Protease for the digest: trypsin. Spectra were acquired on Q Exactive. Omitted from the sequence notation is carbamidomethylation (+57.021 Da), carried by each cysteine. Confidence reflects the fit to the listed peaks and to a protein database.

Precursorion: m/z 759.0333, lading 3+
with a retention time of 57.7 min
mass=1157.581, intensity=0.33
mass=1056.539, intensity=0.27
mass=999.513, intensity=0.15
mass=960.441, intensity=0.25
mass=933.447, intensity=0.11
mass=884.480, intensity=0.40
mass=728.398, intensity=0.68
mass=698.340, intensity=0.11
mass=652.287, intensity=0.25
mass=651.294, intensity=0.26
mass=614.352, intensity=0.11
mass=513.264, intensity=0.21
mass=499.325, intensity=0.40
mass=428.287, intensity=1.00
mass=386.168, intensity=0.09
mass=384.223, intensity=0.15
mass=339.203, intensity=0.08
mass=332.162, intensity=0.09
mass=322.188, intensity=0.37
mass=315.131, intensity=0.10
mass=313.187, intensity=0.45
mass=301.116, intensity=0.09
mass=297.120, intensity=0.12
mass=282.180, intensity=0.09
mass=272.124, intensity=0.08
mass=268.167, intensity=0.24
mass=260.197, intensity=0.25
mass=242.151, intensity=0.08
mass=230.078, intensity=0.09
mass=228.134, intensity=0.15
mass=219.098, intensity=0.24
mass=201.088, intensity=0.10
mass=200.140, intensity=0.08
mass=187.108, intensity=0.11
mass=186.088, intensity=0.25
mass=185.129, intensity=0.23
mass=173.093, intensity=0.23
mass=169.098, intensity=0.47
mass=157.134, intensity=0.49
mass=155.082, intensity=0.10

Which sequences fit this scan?
ALQAEGQVSSM(ox)TGDGVNDAPALK, near certain

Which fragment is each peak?
y4 (428.29); y7 (728.40); a2 (157.13); internal AP (169.10); b3 (313.19); y5 (499.33); y9 (884.48); y12 (1157.58); y11 (1056.54); internal GQ (186.09); y2 (260.20); b2 (185.13); internal AE-28 (173.09); b5 (513.26); internal QV (228.13); b4 (384.22); y10 (999.51); internal EGQ-18 (297.12); b7 (698.34); y6 (614.35); internal VS (187.11); internal AE (201.09); internal EGQ (315.13); internal QAEG (386.17); internal PAL (282.18); internal NDA (301.12); internal ND (230.08); internal QV-28 (200.14); internal DGV (272.12); internal LQ (242.15)

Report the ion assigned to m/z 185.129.
That's b2 at m/z 185.129, in other words the first 2 residues (AL), charge 1+.